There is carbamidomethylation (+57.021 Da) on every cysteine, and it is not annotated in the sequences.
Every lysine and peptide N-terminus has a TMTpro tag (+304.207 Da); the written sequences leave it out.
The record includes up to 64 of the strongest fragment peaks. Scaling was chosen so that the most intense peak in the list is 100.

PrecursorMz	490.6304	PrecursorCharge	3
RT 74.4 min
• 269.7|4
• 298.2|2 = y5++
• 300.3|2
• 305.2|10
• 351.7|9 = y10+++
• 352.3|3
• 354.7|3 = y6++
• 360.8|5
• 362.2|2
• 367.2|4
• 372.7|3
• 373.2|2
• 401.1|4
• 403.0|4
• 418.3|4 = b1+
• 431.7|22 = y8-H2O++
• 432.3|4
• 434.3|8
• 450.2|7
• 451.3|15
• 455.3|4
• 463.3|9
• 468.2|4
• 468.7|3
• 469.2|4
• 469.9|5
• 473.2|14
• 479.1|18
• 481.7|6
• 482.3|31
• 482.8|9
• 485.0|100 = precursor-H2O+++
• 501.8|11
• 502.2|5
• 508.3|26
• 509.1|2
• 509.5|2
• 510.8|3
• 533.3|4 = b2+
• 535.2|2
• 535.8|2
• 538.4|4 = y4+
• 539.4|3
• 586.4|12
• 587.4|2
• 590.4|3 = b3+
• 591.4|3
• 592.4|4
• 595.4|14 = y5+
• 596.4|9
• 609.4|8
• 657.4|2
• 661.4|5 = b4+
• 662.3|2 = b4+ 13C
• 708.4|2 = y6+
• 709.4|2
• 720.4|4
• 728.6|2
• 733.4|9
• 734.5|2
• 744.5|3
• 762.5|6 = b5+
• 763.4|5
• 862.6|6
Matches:
- LDGATLGHLIR (confidence 0.99)
Modifications: only the fixed ones
Formula: C59[13C]7H113N17[15N]2O18
Intensity explained: 37%
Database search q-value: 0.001
Precursor neutral mass: 1468.869 Da

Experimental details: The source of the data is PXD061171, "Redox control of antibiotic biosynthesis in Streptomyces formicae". The sample is from Streptomyces formicae. The sample: material: whole-cell biomass; medium: SFM agar; time: 5 days growth. The sample was digested using trypsin. Setup: Orbitrap Eclipse, CID. Fragments were measured at unit resolution, so match them within 0.5 m/z.